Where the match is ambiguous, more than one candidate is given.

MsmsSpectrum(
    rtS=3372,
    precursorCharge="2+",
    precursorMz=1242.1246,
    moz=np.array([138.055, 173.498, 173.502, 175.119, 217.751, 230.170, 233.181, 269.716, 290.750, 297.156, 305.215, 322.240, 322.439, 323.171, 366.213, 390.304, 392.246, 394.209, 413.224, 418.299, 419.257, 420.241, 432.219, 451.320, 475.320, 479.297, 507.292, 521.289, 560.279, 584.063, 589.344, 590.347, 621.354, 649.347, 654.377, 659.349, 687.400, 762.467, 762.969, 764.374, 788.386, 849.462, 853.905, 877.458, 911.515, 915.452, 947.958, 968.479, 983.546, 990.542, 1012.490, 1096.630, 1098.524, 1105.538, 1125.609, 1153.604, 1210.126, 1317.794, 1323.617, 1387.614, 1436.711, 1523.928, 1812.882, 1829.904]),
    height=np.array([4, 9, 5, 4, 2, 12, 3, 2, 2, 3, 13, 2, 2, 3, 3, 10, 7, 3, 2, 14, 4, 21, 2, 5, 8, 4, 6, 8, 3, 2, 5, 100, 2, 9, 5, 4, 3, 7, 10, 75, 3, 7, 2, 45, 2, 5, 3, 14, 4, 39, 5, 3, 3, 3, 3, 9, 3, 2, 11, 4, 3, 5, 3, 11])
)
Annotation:
b3	590.35
b1	418.30
y9-CH4SO	968.48
cleaved tag	305.22
y17-CH4SO	1829.90
y12-CH4SO	1323.62
a1	390.30
b2	475.32
internal PPQAL	507.29
y6	659.35
y1	175.12
y12	1387.61
b7	983.55
internal PPQA	394.21
b8	1096.63
y7	788.39
internal PQA	297.16
b4	687.40
internal PPQ	323.17
precursor-CH4SO^2	1210.13
y5	560.28
y4	432.22
Interpretation: [TMTpro]-IGDPPQALPEEPM[Oxidation]EVQGAER
Certainty: 0.99
Modifications: a TMTpro tag on the N-terminus and oxidation on M13 | Theoretical neutral mass: 2482.2334 Da | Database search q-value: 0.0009 | Residues whose order the peaks leave open: P5-A7, P9-M13, G17-E19

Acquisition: The analysed material came from Rattus norvegicus. Experimental condition: material: whole brain. Digest: trypsin. Note that the data were acquired on Orbitrap Fusion with HCD fragmentation.